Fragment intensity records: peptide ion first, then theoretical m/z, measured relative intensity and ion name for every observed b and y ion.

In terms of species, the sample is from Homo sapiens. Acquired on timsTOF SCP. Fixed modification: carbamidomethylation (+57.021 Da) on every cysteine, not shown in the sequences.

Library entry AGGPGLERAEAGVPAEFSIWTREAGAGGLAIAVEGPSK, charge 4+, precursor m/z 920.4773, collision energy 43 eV
331.198 [70%] "y(3)"; 533.767 [100%] "b(12)²⁺"; 731.868 [82%] "b(16)²⁺"; 800.451 [8%] "y(8)"; 871.488 [44%] "y(9)";
1165.596 [53%] "b(13)"; 1462.729 [9%] "b(16)"

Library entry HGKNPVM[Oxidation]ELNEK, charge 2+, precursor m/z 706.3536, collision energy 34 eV
323.183 [80%] "b(3)"; 390.198 [100%] "y(3)"; 437.226 [58%] "b(4)"; 534.278 [60%] "b(5)"; 632.325 [35%] "y(5)";
780.382 [37%] "b(7)"; 909.425 [50%] "b(8)"; 975.482 [81%] "y(8)"; 1089.525 [88%] "y(9)"; 1274.641 [42%] "y(11)"

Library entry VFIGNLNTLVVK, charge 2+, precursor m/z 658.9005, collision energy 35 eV
246.181 [11%] "y(2)"; 247.144 [52%] "b(2)"; 345.250 [11%] "y(3)"; 360.228 [12%] "b(3)"; 417.250 [12%] "b(4)";
458.334 [9%] "y(4)"; 531.293 [6%] "b(5)"; 559.381 [23%] "y(5)"; 644.377 [24%] "b(6)"; 673.424 [78%] "y(6)";
758.420 [8%] "b(7)"; 786.508 [34%] "y(7)"; 859.467 [8%] "b(8)"; 900.551 [38%] "y(8)"; 957.573 [100%] "y(9)";
972.551 [5%] "b(9)"; 1070.657 [36%] "y(10)"; 1071.620 [18%] "b(10)"; 1217.725 [6%] "y(11)"

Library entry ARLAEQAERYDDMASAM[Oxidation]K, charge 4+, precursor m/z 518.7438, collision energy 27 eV
365.185 [85%] "y(3)"; 452.217 [44%] "y(4)"; 523.254 [71%] "y(5)"; 541.309 [78%] "b(5)"; 666.782 [74%] "y(11)²⁺";
669.368 [7%] "b(6)"; 709.837 [100%] "b(12)²⁺"; 775.357 [60%] "b(13)²⁺"; 869.448 [46%] "b(8)"

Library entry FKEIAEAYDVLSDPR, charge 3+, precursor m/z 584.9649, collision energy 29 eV
272.172 [96%] "y(2)"; 387.199 [31%] "y(3)"; 405.213 [62%] "b(3)"; 474.231 [76%] "y(4)"; 476.742 [66%] "b(8)²⁺";
518.297 [38%] "b(4)"; 534.256 [61%] "b(9)²⁺"; 587.315 [100%] "y(5)"; 589.334 [79%] "b(5)"; 686.383 [12%] "y(6)";
718.377 [59%] "b(6)"; 789.414 [76%] "b(7)"; 801.410 [59%] "y(7)"; 803.410 [54%] "y(14)²⁺"; 1067.504 [49%] "b(9)";
1166.573 [31%] "b(10)"